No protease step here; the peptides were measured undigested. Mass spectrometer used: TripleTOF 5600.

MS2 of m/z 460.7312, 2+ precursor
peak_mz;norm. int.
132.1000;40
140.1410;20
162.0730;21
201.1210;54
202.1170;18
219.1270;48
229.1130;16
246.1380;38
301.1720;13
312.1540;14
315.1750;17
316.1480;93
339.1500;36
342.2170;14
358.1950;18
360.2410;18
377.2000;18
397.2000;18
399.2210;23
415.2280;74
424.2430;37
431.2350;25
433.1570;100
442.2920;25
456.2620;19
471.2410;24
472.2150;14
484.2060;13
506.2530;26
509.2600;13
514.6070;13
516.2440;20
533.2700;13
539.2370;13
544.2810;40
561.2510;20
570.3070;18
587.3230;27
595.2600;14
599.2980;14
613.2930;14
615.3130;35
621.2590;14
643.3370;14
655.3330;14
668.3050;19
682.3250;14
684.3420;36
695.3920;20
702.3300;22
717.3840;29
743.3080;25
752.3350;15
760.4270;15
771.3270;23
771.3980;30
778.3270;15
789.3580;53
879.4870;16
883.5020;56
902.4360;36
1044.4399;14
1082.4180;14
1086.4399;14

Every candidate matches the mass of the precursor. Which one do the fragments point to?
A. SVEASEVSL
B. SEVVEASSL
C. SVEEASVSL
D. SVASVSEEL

SEVVEASSL, labeled B.

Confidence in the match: 99%
Fragment assignments: 132.1000 y1+, 201.1210 y2-H2O+, 219.1270 y2+, 316.1480 b3+, 377.2000 y4+, 397.2000 b4-H2O+, 399.2210 internal VVEA, 415.2280 b4+, 506.2530 y5+, 544.2810 b5+, 587.3230 y6-H2O+, 615.3130 b6+, 684.3420 b7-H2O+, 702.3300 b7+, 771.3270 b8-H2O+, 789.3580 b8+